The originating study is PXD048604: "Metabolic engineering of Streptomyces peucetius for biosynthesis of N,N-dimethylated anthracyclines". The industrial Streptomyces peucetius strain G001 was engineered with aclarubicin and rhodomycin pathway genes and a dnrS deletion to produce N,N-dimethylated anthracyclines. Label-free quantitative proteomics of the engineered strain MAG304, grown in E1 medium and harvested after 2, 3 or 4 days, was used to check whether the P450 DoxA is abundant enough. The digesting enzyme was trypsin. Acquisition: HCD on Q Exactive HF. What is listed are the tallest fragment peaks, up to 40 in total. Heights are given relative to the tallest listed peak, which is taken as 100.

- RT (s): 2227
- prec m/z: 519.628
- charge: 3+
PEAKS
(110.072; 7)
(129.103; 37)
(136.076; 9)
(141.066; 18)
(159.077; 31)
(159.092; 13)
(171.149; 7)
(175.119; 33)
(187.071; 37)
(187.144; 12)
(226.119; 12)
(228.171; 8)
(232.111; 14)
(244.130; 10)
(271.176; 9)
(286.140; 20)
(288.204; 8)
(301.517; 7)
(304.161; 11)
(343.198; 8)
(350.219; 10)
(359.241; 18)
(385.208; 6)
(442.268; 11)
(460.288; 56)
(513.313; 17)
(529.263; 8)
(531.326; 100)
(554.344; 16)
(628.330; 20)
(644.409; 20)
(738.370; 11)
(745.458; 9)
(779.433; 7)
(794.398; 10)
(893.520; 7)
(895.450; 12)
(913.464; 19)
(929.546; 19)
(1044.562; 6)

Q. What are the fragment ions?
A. 159.077 = a2, 175.119 = y1, 187.071 = b2, 228.171 = int. VK, 244.130 = int. KD, 271.176 = y2-17, 286.140 = b3, 288.204 = y2, 343.198 = int. VKD, 359.241 = y3, 385.208 = b4, 442.268 = int. VVKD, 460.288 = y4, 531.326 = y5, 628.330 = b6, 644.409 = y6, 745.458 = y7, 794.398 = b8-18, 895.450 = b9-18, 913.464 = b9, 929.546 = y9, 1044.562 = y10

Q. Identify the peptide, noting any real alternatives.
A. {"GEVVKDPSTIATAIR": "99%"}